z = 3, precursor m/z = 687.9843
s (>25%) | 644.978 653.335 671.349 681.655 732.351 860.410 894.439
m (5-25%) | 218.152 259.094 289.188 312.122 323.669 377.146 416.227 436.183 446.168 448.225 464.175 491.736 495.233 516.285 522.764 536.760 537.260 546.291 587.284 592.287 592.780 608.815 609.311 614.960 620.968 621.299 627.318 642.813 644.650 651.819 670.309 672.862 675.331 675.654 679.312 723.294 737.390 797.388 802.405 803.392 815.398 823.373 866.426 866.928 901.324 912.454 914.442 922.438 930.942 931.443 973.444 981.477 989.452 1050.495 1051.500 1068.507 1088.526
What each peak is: [(218.15, "y2 +AK"), (289.19, "y3 +A"), (546.29, "y5 +EQ"), (675.33, "y6 +E"), (732.35, "y7 +G"), (803.39, "y8 +A"), (860.41, "y9 +G"), (989.45, "y10 +E"), (495.23, "y10 2+"), (1088.53, "y11 +V"), (608.82, "y12 2+ +K"), (672.86, "y13 2+ +K"), (737.39, "y14 2+ +E"), (866.43, "y16 2+ +EE"), (930.94, "y17 2+ +E"), (620.97, "y17 3+"), (644.65, "y18 3+ +A"), (973.44, "b8"), (536.76, "b9 2+ +V"), (922.44, "y17-NH3 2+"), (312.12, "b3-H2O"), (592.29, "b10-H2O 2+"), (592.78, "b10-NH3 2+"), (681.66, "precursor-H2O 3+"), (537.26, "b9 2+ isotope"), (621.30, "y17 3+ isotope"), (866.93, "y16 2+ isotope"), (931.44, "y17 2+ isotope")]
Possible identities:
  EAEEEEKKVEGAGEEQAAK isolated at M+1 [about even, 40%]
  anything else [about even, 60%]

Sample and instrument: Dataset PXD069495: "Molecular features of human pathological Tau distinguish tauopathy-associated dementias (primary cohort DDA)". Derived from Homo sapiens. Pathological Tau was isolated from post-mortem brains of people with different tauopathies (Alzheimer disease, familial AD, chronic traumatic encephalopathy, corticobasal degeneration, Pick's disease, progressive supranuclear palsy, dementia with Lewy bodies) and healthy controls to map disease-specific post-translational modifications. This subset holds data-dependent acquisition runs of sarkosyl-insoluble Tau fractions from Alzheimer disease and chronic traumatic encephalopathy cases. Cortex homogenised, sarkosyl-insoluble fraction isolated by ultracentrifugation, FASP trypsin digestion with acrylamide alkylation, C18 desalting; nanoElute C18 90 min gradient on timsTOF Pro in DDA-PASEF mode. The enzyme used for digestion was trypsin. The peptides were measured on timsTOF Pro.